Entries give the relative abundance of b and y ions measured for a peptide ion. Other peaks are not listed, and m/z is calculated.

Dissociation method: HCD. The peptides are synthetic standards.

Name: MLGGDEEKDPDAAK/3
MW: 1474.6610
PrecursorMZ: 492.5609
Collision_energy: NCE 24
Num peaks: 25
147.113 19 y1
218.150 8 y2
245.132 94 b2
251.137 2 y5²⁺
289.187 27 y3
302.153 4 b3
308.650 1 y6²⁺
372.698 4 y7²⁺
404.214 1 y4
437.219 11 y8²⁺
474.202 3 b5
488.208 3 b9²⁺
501.267 105 y5
501.741 11 y9²⁺
559.254 8 y10²⁺
587.765 24 y11²⁺
594.248 3 b11²⁺
603.244 3 b6
616.276 999 y12²⁺
629.766 2 b12²⁺
672.818 466 y13²⁺
732.287 19 b7
744.389 12 y7
873.431 7 y8
1002.474 2 y9

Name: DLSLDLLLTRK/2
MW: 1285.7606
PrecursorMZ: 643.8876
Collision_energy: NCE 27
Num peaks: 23
147.113 75 y1
229.118 434 b2
303.214 82 y2
316.150 554 b3
372.261 36 y6²⁺
404.262 258 y3
429.234 104 b4
429.774 50 y7²⁺
486.316 257 y8²⁺
517.346 491 y4
529.832 999 y9²⁺
544.261 267 b5
570.835 18 b10²⁺
586.374 428 y10²⁺
630.430 477 y5
657.345 193 b6
743.514 508 y6
770.429 99 b7
858.541 783 y7
883.513 36 b8
971.625 287 y8
1058.657 482 y9
1140.662 98 b10

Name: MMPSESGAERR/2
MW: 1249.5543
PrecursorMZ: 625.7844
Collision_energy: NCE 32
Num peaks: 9
175.119 241 y1
263.088 64 b2
331.220 109 y2
338.180 106 y6²⁺
494.744 999 y9²⁺
560.264 123 y10²⁺
675.353 39 y6
988.481 156 y9
1076.450 55 b10

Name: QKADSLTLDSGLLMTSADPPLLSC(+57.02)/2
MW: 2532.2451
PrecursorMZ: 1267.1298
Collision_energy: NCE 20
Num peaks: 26
266.081 44 y2
379.165 34 y3
589.301 62 y5
643.341 28 b6
686.354 999 y6
744.389 27 b7
801.381 103 y7
857.473 26 b8
872.418 33 y8
959.450 68 y9
972.500 51 b9
1021.509 32 b20²⁺
1059.532 23 b10
1060.498 93 y10
1078.051 74 b21²⁺
1134.593 118 b22²⁺
1178.109 40 b23²⁺
1191.538 54 y11
1229.637 53 b12
1304.622 28 y12
1342.721 40 b13
1473.762 47 b14
1474.728 46 y14
1574.809 42 b15
1732.879 40 b17
1847.906 260 b18

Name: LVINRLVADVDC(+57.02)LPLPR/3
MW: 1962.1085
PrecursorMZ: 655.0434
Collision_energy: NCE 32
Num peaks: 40
175.119 34 y1
213.160 195 b2
241.658 99 y4²⁺
272.172 151 y2
298.200 10 y5²⁺
298.698 18 b5²⁺
326.244 11 b3
355.240 14 b6²⁺
378.215 3 y6²⁺
385.256 40 y3
404.774 13 b7²⁺
440.287 8 b4
440.292 8 b8²⁺
482.309 999 y4
485.263 2 y8²⁺
497.806 72 b9²⁺
547.340 9 b10²⁺
595.393 132 y5
596.388 120 b5
604.854 15 b11²⁺
684.869 4 b12²⁺
709.472 67 b6
755.423 211 y6
762.422 10 y13²⁺
808.540 116 b7
819.443 67 y14²⁺
870.450 237 y7
875.985 460 y15²⁺
879.577 68 b8
925.519 58 y16²⁺
969.519 57 y8
994.604 235 b9
1084.546 43 y9
1093.673 31 b10
1155.583 61 y10
1208.700 89 b11
1254.651 6 y11
1367.735 3 y12
1368.730 34 b12
1481.814 14 b13

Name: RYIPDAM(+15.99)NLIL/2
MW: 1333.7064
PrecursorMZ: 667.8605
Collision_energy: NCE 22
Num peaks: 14
132.102 14 y1
245.186 128 y2
432.208 28 b7²⁺
433.256 190 b3
489.229 229 b8²⁺
545.771 999 b9²⁺
602.313 332 b10²⁺
645.336 15 b5
716.373 15 b6
863.408 33 b7
902.465 91 y8
977.451 171 b8
1090.535 423 b9
1203.619 20 b10